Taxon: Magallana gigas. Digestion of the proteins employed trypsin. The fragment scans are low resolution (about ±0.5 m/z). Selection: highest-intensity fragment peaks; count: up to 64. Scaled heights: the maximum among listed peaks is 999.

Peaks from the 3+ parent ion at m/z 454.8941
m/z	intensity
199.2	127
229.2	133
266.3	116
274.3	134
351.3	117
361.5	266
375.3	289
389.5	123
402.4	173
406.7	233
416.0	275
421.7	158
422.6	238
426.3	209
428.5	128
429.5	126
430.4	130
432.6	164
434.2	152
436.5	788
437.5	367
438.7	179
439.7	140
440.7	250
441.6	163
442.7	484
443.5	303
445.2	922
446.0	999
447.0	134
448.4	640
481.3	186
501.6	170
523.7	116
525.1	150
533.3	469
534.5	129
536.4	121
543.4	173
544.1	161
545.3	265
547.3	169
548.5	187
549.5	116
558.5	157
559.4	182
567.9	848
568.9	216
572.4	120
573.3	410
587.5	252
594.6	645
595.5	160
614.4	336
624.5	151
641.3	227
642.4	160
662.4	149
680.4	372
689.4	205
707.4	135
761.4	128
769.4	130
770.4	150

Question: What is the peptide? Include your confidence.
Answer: KQEEVSEMQVR
Estimated confidence: near certain, 99%

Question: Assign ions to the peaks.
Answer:
229.2,a2
274.3,y2
351.3,b6 2+
375.3,y6 2+
416.0,b7 2+ or y7-H2O 2+
481.3,b8 2+
533.3,y4
594.6,b10 2+
614.4,b5
662.4,y5

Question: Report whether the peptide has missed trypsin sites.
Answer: The enzyme failed to cut after K1, giving a count of 1.

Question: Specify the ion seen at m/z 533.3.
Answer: Assignment for m/z 533.3: y4, i.e. the last 4 residues (MQVR), charge 1+.

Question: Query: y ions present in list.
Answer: y2, y4, y5 and y6.

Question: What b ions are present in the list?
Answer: b5, b6, b8 and b10.